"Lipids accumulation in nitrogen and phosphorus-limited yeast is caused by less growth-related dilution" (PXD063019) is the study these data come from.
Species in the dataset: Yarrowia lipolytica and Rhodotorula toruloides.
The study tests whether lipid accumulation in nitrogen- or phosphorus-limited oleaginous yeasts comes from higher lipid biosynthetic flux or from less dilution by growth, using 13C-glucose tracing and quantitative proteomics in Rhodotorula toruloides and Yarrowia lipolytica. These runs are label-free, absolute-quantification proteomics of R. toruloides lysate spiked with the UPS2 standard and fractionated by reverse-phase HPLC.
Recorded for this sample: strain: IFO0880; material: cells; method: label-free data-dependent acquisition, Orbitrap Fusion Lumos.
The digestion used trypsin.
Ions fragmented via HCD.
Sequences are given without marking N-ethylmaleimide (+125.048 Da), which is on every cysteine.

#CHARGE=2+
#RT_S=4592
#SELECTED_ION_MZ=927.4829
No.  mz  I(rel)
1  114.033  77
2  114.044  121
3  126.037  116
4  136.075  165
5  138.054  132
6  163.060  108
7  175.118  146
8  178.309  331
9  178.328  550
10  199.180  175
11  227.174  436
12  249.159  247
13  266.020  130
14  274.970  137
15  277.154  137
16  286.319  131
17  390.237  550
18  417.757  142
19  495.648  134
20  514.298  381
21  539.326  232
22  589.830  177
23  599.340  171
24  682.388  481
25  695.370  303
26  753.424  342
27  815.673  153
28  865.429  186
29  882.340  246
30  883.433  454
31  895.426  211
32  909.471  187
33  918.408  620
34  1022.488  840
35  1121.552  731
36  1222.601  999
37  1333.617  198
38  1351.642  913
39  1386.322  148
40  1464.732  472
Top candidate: LLYLETVN[Ammonia-loss]GDAPAPELR
Assignment confidence: 70%
Peaks accounted for: 1222.60 (y12) | 1351.64 (y13) | 1022.49 (y10) | 1121.55 (y11) | 390.24 (b3) | 682.39 (y6) | 1464.73 (y14) | 227.17 (b2) | 514.30 (y4) | 753.42 (y7) | 249.16 (int LY-28) | 1333.62 (y13-18) | 199.18 (a2) | 136.08 (immonium Y) | 175.12 (y1) | 277.15 (int LY)